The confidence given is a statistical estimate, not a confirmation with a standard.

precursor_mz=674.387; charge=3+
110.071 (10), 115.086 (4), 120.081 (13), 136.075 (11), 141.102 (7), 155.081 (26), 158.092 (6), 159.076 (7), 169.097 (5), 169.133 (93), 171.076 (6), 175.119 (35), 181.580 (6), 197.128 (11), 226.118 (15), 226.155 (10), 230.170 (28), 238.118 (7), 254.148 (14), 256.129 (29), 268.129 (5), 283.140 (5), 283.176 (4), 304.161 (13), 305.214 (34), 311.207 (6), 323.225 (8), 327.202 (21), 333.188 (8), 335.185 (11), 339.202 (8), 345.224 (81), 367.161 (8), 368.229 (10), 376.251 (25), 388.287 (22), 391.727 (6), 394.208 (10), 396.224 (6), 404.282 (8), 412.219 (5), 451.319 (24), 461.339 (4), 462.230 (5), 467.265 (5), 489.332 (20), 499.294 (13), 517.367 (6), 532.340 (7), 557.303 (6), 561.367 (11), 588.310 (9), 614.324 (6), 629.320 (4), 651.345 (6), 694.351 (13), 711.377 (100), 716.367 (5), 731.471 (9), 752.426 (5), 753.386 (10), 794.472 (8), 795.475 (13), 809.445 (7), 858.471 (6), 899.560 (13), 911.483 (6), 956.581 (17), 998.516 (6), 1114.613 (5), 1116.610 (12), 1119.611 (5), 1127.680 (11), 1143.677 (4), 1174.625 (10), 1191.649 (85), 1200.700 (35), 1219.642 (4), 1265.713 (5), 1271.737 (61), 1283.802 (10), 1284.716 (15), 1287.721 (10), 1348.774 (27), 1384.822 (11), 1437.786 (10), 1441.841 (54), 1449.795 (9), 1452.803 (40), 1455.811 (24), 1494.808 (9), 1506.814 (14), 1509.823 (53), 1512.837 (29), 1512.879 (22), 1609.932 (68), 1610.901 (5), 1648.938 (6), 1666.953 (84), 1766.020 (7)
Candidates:
#1 TGPVGPAGLAGK[TMTpro]PGPDGLR (confidence 99%)
Mods: a TMTpro tag on K12 | Chemical formula: C83[13C]7H150N24[15N]2O26 | Explained intensity: 44% | Backbone bonds with an ion: 15 of 18 | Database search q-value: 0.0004 | Source protein: Collagen alpha-2(XI) chain (Col11a2, Q64739) | Location: 1350-1368
Ion assignments:
y1-NH3 158.09
b2 159.08
y1 175.12
int(GPA) 226.12
b3-H2O 238.12
int(GPV) 254.15
b3 256.13
int(GPAG) 283.14
cleaved tag 305.21
int(PAGL) 339.20
y3 345.22
int(PGPD) 367.16
b5-H2O 394.21
b5 412.22
y5 557.30
int(AGK[TMTpro]) 561.37
y6 614.32
y7-NH3 694.35
y7 711.38
b17-H2O 2+ 858.47
y8 1143.68
y9 1200.70
y10 1271.74
y11 1384.82
y12 1441.84
y13 1512.88
y14 1609.93
y15-H2O 1648.94
y15 1666.95
y16 1766.02

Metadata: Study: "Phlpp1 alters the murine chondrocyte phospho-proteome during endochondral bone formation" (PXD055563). The sample analysed here came from Mus musculus. Sample details: material: chondrocytes; extract: total protein (unenriched); fraction: 02. Digested with trypsin. Instrument of acquisition: Orbitrap Fusion Lumos.